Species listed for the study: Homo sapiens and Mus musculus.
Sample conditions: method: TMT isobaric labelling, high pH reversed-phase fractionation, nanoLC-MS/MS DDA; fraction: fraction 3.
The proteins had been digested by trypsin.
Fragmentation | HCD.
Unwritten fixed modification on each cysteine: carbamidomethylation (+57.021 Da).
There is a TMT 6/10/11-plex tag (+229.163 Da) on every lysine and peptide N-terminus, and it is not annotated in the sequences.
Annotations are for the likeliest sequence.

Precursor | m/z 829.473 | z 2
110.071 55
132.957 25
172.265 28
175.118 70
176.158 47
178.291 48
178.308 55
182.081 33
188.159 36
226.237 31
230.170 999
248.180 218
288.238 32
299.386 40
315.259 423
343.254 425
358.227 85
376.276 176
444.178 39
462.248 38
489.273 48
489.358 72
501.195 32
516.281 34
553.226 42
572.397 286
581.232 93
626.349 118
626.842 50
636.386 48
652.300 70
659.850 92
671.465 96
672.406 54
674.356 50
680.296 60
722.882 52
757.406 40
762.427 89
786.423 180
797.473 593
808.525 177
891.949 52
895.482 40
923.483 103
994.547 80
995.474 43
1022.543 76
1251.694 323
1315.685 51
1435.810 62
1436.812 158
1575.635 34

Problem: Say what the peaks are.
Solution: 376.276 (y1 +K); 489.358 (y2 +L); 636.386 (y3 +M[+15.9949]); 1315.685 (y10); 343.254 (b1 +L); 786.423 (b6); 923.483 (b7 +H); 462.248 (b7^2); 1022.543 (b8 +V); 572.397 (y3-CH4SO); 671.465 (y4-CH4SO); 808.525 (y5-CH4SO); 1251.694 (y10-CH4SO); 315.259 (a1); 895.482 (a7); 994.547 (a8); 797.473 (precursor-CH4SO^2); 581.232 (int PSGSDH); 110.071 (immonium H); 230.170 (whole tag)

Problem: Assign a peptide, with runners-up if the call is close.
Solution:
- LPSGSDHVM[+15.9949]LK [near certain]